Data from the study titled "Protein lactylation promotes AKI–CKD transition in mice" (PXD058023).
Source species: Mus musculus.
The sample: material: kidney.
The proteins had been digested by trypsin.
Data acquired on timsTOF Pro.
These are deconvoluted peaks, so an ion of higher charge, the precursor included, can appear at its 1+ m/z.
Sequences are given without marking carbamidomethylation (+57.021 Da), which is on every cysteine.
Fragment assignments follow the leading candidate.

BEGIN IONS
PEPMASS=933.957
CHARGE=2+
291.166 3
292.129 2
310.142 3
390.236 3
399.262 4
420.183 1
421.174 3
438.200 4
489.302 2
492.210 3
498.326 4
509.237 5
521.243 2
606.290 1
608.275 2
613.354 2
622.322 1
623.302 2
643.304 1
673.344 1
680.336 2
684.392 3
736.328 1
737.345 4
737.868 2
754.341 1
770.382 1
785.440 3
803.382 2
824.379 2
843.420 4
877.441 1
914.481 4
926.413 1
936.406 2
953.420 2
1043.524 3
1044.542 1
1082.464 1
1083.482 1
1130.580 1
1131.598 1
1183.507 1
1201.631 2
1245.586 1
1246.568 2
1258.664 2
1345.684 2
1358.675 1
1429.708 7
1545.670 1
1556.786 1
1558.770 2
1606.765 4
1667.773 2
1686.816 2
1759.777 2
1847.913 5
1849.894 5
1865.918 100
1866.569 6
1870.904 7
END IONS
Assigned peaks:
m/z 310.14: y2
m/z 438.20: y3
m/z 509.24: y4
m/z 622.32: y5
m/z 737.35: y6
m/z 824.38: y7
m/z 953.42: y8
m/z 1082.46: y9
m/z 1183.51: y10
m/z 399.26: b3
m/z 498.33: b4
m/z 613.35: b5
m/z 684.39: b6
m/z 785.44: b7
m/z 914.48: b8
m/z 1043.52: b9
m/z 1245.59: b11
m/z 623.30: b11++
m/z 1358.68: b12
m/z 1429.71: b13
m/z 843.42: b15++
m/z 292.13: y2-H2O
m/z 421.17: y3-NH3
m/z 492.21: y4-NH3
m/z 936.41: y8-NH3
m/z 770.38: b14-H2O++
Likeliest peptide: LAK(hib)VDATEESDLAQQY - 90%
Modifications: hydroxyisobutyrylation on K3; Molecular formula: C80H127N19O32; Theoretical neutral mass: 1865.8895 Da; Share of listed intensity explained: 29%; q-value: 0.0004; Species: Mus musculus; Observed mass: 1865.899 Da; Cleavage: one end was not made by the enzyme; Order not shown by the fragments: L1-K3